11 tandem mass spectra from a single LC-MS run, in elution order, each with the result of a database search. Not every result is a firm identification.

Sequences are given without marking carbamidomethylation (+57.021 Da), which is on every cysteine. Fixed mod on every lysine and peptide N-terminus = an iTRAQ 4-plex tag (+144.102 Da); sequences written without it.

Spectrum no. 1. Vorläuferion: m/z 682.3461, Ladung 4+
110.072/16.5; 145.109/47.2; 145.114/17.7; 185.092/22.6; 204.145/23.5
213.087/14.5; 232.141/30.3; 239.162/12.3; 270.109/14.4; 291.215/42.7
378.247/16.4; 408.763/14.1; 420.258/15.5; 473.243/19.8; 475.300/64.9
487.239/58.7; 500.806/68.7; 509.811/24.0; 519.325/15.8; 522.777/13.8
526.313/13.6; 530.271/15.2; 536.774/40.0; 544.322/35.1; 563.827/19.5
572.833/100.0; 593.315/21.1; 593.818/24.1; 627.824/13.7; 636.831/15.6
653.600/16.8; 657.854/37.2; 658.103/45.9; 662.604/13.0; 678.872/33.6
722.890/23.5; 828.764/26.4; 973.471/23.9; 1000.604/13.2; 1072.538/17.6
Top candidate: SPERTEEVLSPDGSPSKS(+79.97)PSK [good]
Ions assigned: y9-H3PO4++ = 572.833, y7-H3PO4++ = 500.806, y3 = 475.300, b7++ = 487.239, whole tag = 145.109, parent-H3PO4++++ 13C = 658.103, y1 = 291.215, b8++ = 536.774, parent-H3PO4++++ = 657.854, y4-H3PO4 = 544.322, y11-H3PO4++ = 678.872, b1 = 232.141, b9++ 13C = 593.818, b7 = 973.471, a1 = 204.145, internal SP = 185.092, b9++ = 593.315, b8 = 1072.538, y2 = 378.247, b10++ = 636.831, internal PD = 213.087, internal PDG = 270.109, y5-H3PO4++ = 408.763, b10-H2O++ = 627.824, y7-H3PO4 = 1000.604

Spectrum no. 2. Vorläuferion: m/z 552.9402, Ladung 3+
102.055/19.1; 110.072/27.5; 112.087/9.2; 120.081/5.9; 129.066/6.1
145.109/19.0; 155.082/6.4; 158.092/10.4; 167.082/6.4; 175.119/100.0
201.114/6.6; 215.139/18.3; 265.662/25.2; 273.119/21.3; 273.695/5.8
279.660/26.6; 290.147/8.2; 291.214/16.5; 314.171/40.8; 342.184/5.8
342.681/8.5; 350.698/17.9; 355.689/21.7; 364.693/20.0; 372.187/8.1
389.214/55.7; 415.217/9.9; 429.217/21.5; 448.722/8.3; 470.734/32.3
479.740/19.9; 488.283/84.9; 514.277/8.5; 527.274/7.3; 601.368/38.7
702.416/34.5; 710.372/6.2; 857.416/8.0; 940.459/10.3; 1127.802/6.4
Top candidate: RQES(+79.97)TETLVVDR [good]
Ions assigned: y1 = 175.119, y4 = 488.283, y3 = 389.214, b4-H3PO4++ = 314.171, y5 = 601.368, y6 = 702.416, b3++ = 279.660, b6-H3PO4++ = 429.217, y2-NH3 = 273.119, b5-H3PO4++ = 364.693, b7-H3PO4++ = 479.740, immonium E = 102.055, whole tag = 145.109, b2++ = 215.139, y1-NH3 = 158.092, immonium R-NH3 = 112.087, y2 = 290.147, y3-NH3 = 372.187

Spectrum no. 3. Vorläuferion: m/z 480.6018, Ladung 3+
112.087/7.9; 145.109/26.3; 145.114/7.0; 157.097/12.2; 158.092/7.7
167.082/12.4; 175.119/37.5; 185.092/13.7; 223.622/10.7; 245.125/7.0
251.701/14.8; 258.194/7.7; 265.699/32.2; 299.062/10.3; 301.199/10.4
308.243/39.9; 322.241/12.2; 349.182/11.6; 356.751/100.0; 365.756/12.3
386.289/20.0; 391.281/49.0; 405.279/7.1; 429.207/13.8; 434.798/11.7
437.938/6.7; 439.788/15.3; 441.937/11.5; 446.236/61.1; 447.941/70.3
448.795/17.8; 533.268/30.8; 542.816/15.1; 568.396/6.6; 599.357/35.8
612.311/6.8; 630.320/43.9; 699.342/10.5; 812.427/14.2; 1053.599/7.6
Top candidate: LKLS(+79.97)PSPSSR [firm]
Ions assigned: b4-H3PO4++ = 356.751, parent-H3PO4+++ = 447.941, y4 = 446.236, y6 = 630.320, y1 = 175.119, b2++ = 265.699, y5 = 533.268, whole tag = 145.109, internal KL = 386.289, b6-H3PO4++ = 448.795, y9-H3PO4++ = 542.816, y8-H3PO4 = 812.427, y4-NH3 = 429.207, internal PS = 185.092, internal PS-H2O = 167.082, b3++ = 322.241, internal PS-CO = 157.097, y3 = 349.182, y4++ = 223.622, y7-H3PO4 = 699.342, immonium R-NH3 = 112.087, y1-NH3 = 158.092, b1 = 258.194, b5-H3PO4++ = 405.279, y2-NH3 = 245.125, y6-H2O = 612.311

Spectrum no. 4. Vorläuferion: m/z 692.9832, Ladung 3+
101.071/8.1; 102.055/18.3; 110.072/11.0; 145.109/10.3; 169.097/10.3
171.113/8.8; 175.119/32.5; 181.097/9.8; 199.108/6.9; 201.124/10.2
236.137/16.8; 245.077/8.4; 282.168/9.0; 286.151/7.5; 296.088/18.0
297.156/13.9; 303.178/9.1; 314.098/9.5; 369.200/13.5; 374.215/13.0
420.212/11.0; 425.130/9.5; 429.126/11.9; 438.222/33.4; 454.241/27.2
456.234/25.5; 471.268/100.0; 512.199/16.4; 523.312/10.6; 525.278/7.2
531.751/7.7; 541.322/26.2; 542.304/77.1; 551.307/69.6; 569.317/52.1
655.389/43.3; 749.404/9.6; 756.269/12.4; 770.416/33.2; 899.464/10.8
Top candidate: HSSLPTES(+79.97)DEDIAPAQR [fair]; or HSSLPT(+79.97)ESDEDIAPAQR [speculative]
Ions assigned, taking the likeliest candidate: y4 = 471.268, y5 = 542.304, b4-H2O = 551.307, b4 = 569.317, y6 = 655.389, b3-H2O = 438.222, y7 = 770.416, y1 = 175.119, y4-NH3 = 454.241, a4 = 541.322, b3 = 456.234, immonium E = 102.055, y4++ = 236.137, internal PAQ = 297.156, b2 = 369.200, y3 = 374.215, immonium H = 110.072, y8 = 899.464, whole tag = 145.109, internal AP = 169.097, internal SL = 201.124, internal PT-H2O = 181.097, b6-H2O = 749.404, y2 = 303.178, b1 = 282.168, internal PT-CO = 171.113, internal DE = 245.077, immonium Q = 101.071, y2-NH3 = 286.151, y5-NH3 = 525.278, internal PT = 199.108

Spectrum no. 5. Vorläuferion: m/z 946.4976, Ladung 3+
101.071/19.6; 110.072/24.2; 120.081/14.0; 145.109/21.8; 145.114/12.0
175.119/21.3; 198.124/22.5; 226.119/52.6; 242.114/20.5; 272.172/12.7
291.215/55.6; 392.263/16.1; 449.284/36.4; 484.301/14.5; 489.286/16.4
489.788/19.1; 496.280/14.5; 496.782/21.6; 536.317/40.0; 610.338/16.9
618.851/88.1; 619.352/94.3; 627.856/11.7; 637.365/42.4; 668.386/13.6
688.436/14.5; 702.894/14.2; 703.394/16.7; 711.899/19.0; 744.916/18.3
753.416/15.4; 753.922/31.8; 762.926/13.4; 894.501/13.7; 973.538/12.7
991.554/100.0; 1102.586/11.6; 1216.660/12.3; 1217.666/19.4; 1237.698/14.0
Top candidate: DKRPLS(+79.97)GPDVSTPQPGSLTSGTK [good]
Ions assigned: y9 = 991.554, y5-H2O = 619.352, b9-H3PO4++ = 618.851, y1 = 291.215, internal PQ = 226.119, y5 = 637.365, y4 = 536.317, y3 = 449.284, internal PQ-CO = 198.124, whole tag = 145.109, internal PGS = 242.114, immonium Q = 101.071, b11-H3PO4++ = 711.899, y2 = 392.263, b6-H3PO4++ = 484.301, y9++ = 496.280, b3 = 688.436, y8 = 894.501, b10-H3PO4++ = 668.386, y9-H2O = 973.538, y11 = 1216.660, y10-NH3 = 1102.586

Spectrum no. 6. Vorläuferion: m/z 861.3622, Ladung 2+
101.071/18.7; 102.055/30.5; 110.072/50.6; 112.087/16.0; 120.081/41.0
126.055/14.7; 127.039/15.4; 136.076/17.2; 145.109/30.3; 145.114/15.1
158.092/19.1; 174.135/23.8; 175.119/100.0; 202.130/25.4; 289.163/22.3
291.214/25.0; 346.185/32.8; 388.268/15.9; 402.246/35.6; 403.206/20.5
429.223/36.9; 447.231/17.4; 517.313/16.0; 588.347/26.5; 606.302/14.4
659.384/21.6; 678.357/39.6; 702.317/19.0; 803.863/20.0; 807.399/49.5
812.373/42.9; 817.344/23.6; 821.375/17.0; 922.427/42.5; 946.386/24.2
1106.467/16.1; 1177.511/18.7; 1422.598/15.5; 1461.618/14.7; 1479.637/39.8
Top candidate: GSGTAS(+79.97)DDEFENLR [firm]
Ions assigned: y1 = 175.119, y6 = 807.399, parent-H3PO4++ = 812.373, y7 = 922.427, immonium F = 120.081, y5 = 678.357, b4-H2O = 429.223, y3 = 402.246, b3 = 346.185, immonium E = 102.055, whole tag = 145.109, b1 = 202.130, b9-H3PO4 = 946.386, a1 = 174.135, b8-H3PO4 = 817.344, b2 = 289.163, y1-NH3 = 158.092, b7-H3PO4 = 702.317, y10-H3PO4 = 1177.511, b4 = 447.231, y9-H3PO4 = 1106.467, immonium R-NH3 = 112.087

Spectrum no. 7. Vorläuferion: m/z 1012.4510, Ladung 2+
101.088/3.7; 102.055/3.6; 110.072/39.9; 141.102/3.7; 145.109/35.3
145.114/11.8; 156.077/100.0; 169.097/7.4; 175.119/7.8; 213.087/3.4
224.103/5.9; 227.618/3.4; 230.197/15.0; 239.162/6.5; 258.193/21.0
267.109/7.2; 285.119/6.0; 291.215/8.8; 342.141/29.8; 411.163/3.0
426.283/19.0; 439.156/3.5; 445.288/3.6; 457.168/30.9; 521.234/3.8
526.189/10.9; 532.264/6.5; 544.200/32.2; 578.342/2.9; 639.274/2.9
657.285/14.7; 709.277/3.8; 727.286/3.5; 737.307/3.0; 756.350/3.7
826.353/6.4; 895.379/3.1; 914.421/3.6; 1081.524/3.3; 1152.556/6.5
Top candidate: LPATSAES(+79.97)ESAVISDGEH [tentative]; or LPATS(+79.97)AESESAVISDGEH [speculative]; or LPAT(+79.97)SAESESAVISDGEH [speculative]
Ions assigned, taking the likeliest candidate: y1 = 156.077, immonium H = 110.072, whole tag = 145.109, y5 = 544.200, y4 = 457.168, y3 = 342.141, b1 = 258.193, b3 = 426.283, a1 = 230.197, y6 = 657.285, y5-H2O = 526.189, internal PA = 169.097, y2-H2O = 267.109, y2 = 285.119, y7 = 756.350, internal PA-CO = 141.102, y9 = 914.421, immonium E = 102.055, y4-H2O = 439.156, y6-H2O = 639.274

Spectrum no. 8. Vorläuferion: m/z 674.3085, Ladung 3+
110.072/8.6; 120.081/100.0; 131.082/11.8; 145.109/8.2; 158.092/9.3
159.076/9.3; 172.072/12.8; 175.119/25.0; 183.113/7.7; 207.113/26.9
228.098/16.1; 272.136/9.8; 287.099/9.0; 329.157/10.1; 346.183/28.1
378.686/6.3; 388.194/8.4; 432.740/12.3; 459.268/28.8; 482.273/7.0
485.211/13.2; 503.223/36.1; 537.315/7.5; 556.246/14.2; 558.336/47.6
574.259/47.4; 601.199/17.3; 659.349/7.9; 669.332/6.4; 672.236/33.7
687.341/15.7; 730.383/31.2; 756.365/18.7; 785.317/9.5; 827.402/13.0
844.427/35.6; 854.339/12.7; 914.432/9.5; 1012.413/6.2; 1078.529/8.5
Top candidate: SS(+79.97)SDALSASFNGDVLGNR [tentative]; or SSS(+79.97)DALSASFNGDVLGNR [speculative]; or S(+79.97)SSDALSASFNGDVLGNR [speculative]
Ions assigned, taking the likeliest candidate: immonium F = 120.081, y5 = 558.336, b5-H3PO4 = 574.259, b4-H3PO4 = 503.223, y8 = 844.427, b5 = 672.236, y7 = 730.383, y4 = 459.268, y3 = 346.183, y1 = 175.119, b4 = 601.199, b6-H3PO4 = 687.341, y8-NH3 = 827.402, internal NG = 172.072, b7-H2O = 854.339, internal SA-CO = 131.082, y3-NH3 = 329.157, y2-NH3 = 272.136, b6 = 785.317, y1-NH3 = 158.092, internal SA = 159.076, internal NGD = 287.099, y10 = 1078.529, b3-H3PO4 = 388.194, whole tag = 145.109, b9-H2O = 1012.413

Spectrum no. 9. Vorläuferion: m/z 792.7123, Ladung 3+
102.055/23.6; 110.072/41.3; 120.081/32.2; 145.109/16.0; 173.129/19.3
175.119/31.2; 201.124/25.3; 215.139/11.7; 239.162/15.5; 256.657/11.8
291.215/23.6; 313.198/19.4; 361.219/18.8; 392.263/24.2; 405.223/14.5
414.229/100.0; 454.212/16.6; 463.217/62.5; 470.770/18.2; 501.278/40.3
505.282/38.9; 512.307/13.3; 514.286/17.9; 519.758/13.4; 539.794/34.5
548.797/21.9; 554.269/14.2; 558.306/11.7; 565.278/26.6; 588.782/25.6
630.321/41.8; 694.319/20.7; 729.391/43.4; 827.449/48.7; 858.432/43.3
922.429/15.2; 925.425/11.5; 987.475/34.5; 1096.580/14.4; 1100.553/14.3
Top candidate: ARAS(+79.97)LSDLSSLEEVEGM(+15.99)SVR [firm]
Ions assigned: b7-H3PO4++ = 414.229, b7++ = 463.217, b7-H3PO4 = 827.449, y7-CH4SO = 729.391, y8-CH4SO = 858.432, y6-CH4SO = 630.321, y5-CH4SO = 501.278, y9-CH4SO = 987.475, y1 = 175.119, y5 = 565.278, internal LS = 201.124, immonium E = 102.055, y6 = 694.319, b5-H3PO4++ = 313.198, internal LS-CO = 173.129, y3 = 361.219, b8-H3PO4++ = 470.770, b9-H3PO4++ = 514.286, b7-H2O++ = 454.212, whole tag = 145.109, y8 = 922.429, y10-CH4SO = 1100.553, b9-H2O++ = 554.269, b8++ = 519.758, b4-H3PO4 = 512.307, b4-H3PO4++ = 256.657, b7 = 925.425

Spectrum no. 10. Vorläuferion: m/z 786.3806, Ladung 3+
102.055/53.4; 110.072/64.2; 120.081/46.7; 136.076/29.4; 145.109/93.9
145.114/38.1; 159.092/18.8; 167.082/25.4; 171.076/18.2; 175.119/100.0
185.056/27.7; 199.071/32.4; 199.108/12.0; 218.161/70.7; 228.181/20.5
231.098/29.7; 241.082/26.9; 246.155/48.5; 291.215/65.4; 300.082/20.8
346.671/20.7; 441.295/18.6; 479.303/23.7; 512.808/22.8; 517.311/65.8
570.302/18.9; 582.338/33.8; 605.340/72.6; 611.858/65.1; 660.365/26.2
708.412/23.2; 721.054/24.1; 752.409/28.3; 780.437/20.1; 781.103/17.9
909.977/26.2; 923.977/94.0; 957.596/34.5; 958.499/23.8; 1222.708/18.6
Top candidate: TPSS(+79.97)EEIS(+79.97)PTKFPGLYR [tentative]; or TPS(+79.97)SEEIS(+79.97)PTKFPGLYR [speculative]; or TPS(+79.97)S(+79.97)EEISPTKFPGLYR [speculative]
Ions assigned, taking the likeliest candidate: y1 = 175.119, whole tag = 145.109, y5 = 605.340, a1 = 218.161, y9++ = 611.858, immonium E = 102.055, b1 = 246.155, immonium F = 120.081, immonium Y = 136.076, y6 = 752.409, y7++ = 512.808, y9 = 1222.708

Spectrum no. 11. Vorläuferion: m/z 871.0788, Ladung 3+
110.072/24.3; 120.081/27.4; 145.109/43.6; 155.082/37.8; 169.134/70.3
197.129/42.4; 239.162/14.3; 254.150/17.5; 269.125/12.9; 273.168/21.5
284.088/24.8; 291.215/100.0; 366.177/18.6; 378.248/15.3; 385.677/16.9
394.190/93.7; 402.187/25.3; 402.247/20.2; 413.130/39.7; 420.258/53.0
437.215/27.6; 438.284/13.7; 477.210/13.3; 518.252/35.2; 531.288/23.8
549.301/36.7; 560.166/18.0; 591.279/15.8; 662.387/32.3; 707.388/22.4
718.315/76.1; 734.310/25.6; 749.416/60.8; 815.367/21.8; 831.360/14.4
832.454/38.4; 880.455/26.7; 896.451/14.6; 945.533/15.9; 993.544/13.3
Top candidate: QMNM(+15.99)S(+79.97)PPPGNAGPVIMSLEEK [good]; or QMNMS(+79.97)PPPGNAGPVIM(+15.99)SLEEK [speculative]
Ions assigned, taking the likeliest candidate: y1 = 291.215, y5 = 749.416, y2 = 420.258, whole tag = 145.109, y3 = 549.301, b3 = 518.252, y4 = 662.387, internal PPGNA = 437.215, y6 = 880.455, b5-H3PO4 = 734.310, y3-H2O = 531.288, b1 = 273.168, y2-H2O = 402.247, internal PPGN = 366.177, internal GPV = 254.150, b6-H3PO4 = 831.360, y7 = 993.544, internal PGN = 269.125

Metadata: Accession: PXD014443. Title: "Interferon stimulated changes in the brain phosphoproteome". Species sampled: Mus musculus. The sample: material: primary astrocytes; extract: singly phosphorylated peptides; fraction: 2. Digestion enzyme: trypsin. Mass spectrometer used: Q Exactive.